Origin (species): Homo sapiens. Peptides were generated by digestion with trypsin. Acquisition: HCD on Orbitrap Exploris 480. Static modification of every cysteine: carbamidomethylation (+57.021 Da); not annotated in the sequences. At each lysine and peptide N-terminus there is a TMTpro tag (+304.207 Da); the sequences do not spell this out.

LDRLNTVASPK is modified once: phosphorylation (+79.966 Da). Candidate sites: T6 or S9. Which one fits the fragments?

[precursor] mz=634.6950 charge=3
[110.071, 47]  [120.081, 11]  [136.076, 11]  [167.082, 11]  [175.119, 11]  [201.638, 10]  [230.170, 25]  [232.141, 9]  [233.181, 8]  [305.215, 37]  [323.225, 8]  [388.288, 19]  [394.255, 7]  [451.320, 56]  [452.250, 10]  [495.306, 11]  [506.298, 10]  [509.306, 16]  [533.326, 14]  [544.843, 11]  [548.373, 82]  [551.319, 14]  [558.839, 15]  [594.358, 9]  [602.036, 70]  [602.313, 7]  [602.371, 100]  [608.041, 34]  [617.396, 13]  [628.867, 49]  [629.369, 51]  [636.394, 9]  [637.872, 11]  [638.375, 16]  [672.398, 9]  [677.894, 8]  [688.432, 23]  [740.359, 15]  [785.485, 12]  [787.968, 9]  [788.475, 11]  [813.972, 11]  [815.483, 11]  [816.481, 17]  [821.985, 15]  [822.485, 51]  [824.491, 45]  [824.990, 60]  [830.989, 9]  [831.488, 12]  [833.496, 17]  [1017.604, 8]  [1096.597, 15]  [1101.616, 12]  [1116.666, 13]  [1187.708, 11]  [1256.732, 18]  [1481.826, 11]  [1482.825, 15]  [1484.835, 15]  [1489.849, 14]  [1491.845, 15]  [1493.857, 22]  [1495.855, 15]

A fit to b6²⁺ at 509.306, b7²⁺ at 558.839 and b7 at 1116.666 is obtained with S9 and not with T6. The modified residue is S9: LDRLNTVAS[+79.9663]PK.

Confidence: 0.99
Peak labels: 602.371 precursor-H3PO4³⁺ M+1, 548.373 y2, 602.036 precursor-H3PO4³⁺, 451.320 y1, 629.369 b9-H3PO4²⁺ M+1, 628.867 b9-H3PO4²⁺, 305.215 tag ion, 688.432 y4-H3PO4, 1256.732 b9-H3PO4, 509.306 b6²⁺, 558.839 b7²⁺, 533.326 b2, 617.396 y3-H3PO4, 1116.666 b7, 785.485 b4-NH3, 1187.708 b8, 672.398 b3-NH3, 594.358 b8²⁺, 636.394 y9-H3PO4²⁺, 1017.604 b6, 394.255 y5-H3PO4²⁺